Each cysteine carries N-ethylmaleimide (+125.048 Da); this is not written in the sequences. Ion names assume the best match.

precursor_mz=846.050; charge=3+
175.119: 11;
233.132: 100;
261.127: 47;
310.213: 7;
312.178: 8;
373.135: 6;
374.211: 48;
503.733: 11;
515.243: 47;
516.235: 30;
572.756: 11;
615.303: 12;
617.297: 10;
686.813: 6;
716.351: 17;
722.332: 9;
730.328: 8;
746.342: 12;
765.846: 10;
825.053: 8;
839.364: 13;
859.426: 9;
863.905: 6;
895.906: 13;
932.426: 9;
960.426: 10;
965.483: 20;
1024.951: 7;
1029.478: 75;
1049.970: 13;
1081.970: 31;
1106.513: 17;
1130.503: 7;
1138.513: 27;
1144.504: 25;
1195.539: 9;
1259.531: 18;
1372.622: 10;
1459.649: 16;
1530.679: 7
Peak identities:
- y1, 175.12
- y2, 312.18
- y4, 516.24
- y5, 615.30
- y6, 716.35
- y8, 932.43
- y9, 1029.48
- y9++, 515.24
- y10, 1144.50
- y10++, 572.76
- y11, 1259.53
- y12, 1372.62
- y12++, 686.81
- y13, 1459.65
- y13++, 730.33
- y14, 1530.68
- y14++, 765.85
- y9-CH4SO, 965.48
- y11-CH4SO, 1195.54
- int(NEE), 373.14
Candidate: M(+31.99)IINEELMASLDDPSETVGM(+15.99)HR (prob. 0.50) or MIINEELM(+31.99)ASLDDPSETVGM(+15.99)HR (prob. 0.30)
Localization is not certain.
Source protein: Eukaryotic translation initiation factor 3 subunit C (eIF3c, A1ZAX1)

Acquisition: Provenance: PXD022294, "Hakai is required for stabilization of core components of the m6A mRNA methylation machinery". Source species: Drosophila melanogaster. The sample: strain: S2R+; material: cells; genotype: control knockdown (lacZ dsRNA). Digest: trypsin. Fragmentation was carried out by HCD, with Q Exactive Plus as the instrument.